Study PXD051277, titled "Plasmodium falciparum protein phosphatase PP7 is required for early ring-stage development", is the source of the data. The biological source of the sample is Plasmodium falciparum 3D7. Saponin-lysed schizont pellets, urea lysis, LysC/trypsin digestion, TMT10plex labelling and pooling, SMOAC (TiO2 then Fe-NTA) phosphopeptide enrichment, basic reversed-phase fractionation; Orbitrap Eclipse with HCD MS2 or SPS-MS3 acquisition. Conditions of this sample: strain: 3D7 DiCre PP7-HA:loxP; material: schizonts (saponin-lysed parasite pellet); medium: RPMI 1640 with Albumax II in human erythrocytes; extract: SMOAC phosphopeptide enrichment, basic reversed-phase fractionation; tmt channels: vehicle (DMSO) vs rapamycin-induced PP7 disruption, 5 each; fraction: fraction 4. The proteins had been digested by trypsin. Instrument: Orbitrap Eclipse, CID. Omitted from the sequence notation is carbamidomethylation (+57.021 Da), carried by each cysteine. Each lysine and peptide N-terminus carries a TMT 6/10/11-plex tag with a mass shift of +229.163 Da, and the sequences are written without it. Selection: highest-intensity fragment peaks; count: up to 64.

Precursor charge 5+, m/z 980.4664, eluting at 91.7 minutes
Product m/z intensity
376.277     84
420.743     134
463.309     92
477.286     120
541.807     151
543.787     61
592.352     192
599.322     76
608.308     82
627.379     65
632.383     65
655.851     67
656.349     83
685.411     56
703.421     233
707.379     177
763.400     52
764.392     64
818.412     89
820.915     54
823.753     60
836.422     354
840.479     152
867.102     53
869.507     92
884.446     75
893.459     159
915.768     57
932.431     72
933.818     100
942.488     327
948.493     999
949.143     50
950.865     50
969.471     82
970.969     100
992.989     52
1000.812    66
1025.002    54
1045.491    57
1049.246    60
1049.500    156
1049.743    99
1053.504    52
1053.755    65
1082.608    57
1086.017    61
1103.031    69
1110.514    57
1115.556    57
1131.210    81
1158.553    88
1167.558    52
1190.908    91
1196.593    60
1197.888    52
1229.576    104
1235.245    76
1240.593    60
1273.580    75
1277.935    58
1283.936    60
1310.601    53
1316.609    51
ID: ITSTAHLENNTNNQGNGKDEYAS[Phospho]DTLLQDEHLEDESK (prob. 65%); or ITSTAHLENNTNNQGNGKDEY[Phospho]ASDTLLQDEHLEDESK (prob. 20%); or anything else (prob. 15%)
Same sequence; the site is what is uncertain.
Source protein: glutamine--tRNA ligase (PF3D7_1331700, Q8IE10)
Organism: Plasmodium falciparum
Marked peaks for the leading candidate: 376.277 -> y1; 420.743 -> b6++; 463.309 -> y2; 477.286 -> b7++; 541.807 -> b8++; 543.787 -> y7++; 592.352 -> y3; 608.308 -> y8++; 632.383 -> b4; 655.851 -> b10++; 656.349 -> b10++ isotope; 685.411 -> b5-H2O; 703.421 -> b5; 707.379 -> y4; 763.400 -> b12++; 818.412 -> y5-H2O; 836.422 -> y5; 840.479 -> b6; 884.446 -> b14++; 893.459 -> y13++; 1082.608 -> b8